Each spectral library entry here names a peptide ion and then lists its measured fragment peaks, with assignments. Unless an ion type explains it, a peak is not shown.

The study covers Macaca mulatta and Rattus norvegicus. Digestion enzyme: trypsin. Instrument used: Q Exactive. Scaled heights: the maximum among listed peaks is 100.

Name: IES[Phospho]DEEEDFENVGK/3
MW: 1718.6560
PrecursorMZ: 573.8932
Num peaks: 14
120.081 100 immonium F
129.102 83 y1-H2O
130.086 17 y1-NH3
147.112 31 y1
186.123 11 y2-H2O
204.134 46 y2
303.203 12 y3
417.244 9 y4
427.182 12 b4-H3PO4
546.285 30 y5
556.224 14 b5-H3PO4
685.263 14 b6-H3PO4
693.354 31 y6
808.386 28 y7
Chance of being right: 0.99